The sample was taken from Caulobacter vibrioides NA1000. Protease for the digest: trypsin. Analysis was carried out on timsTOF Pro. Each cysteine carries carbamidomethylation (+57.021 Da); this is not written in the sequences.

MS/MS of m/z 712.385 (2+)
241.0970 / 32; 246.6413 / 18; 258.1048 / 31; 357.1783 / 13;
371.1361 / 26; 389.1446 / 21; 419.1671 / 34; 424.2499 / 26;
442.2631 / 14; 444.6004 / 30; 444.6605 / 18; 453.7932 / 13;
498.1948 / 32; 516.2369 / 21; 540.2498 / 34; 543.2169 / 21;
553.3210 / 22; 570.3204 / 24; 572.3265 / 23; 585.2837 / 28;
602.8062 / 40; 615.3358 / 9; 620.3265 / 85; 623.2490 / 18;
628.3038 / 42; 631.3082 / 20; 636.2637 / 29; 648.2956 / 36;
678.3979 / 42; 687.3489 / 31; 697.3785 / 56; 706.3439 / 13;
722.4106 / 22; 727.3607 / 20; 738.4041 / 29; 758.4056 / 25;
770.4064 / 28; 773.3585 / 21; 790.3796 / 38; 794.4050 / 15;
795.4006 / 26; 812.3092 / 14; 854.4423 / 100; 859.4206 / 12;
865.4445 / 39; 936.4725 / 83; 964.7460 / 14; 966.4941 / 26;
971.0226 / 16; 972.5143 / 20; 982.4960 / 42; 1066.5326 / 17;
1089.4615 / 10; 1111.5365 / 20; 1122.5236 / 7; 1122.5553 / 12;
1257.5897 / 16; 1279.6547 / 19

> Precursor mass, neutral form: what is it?
1422.755 Da; that is (m/z − 1.00728) times 2.

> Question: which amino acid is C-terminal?
Lysine (K)

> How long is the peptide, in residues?
Its length is 13 residues.

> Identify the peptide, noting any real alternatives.
LAKEQPASFAFSK
Conf.: 0.99

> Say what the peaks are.
854.4423 y8+, 620.3265 y11++, 982.4960 y9+, 738.4041 b7+, 424.2499 b4-H2O+, 570.3204 b5+, 972.5143 b9+, 1111.5365 y10+, 442.2631 b4+

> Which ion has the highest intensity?
m/z 854.4423 represents y8+, namely the last 8 residues (PASFAFSK), charge 1+.

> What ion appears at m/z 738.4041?
The signal at m/z 738.4041 is annotated b7+: the first 7 residues (LAKEQPA), charge 1+.

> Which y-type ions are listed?
y8, y9, y10 and y11.

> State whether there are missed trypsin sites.
1: after K3.